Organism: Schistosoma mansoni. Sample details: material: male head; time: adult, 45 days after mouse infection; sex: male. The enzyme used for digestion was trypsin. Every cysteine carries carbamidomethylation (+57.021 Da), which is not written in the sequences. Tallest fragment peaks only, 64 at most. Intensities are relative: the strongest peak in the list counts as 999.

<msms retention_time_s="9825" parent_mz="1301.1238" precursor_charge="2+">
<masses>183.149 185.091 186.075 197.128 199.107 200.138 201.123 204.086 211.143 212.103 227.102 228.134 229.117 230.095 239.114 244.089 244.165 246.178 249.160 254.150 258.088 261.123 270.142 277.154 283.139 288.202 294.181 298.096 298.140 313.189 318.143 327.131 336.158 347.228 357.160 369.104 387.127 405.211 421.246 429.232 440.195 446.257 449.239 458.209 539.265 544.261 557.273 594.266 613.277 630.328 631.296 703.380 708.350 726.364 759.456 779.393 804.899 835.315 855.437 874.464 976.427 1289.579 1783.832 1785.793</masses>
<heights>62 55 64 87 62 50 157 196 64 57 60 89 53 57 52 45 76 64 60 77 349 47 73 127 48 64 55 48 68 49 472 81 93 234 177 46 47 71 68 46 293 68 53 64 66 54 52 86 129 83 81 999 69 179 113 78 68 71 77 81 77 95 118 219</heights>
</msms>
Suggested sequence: ATYLQAFESLCHYSNIPCVTVK 90%
Mods: only the fixed ones
Molecular formula: C116H177N29O35S2
Bonds covered: 6 of 21
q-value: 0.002
Species: Schistosoma mansoni
Neutral mass: 2600.233 Da
Residues the ladder does not order: A1-Y3, Q5-N15, P17-V19, V21-K22
Marked peaks: 246.178 (y2) | 347.228 (y3) | 703.380 (y6) | 336.158 (b3) | 449.239 (b4) | 1785.793 (b15) | 318.143 (b3-H2O) | 630.328 (b6-H2O) | 421.246 (a4) | 313.189 (internal LQA) | 357.160 (internal PCV) | 405.211 (internal YLQ) | 458.209 (internal PCVT) | 557.273 (internal PCVTV)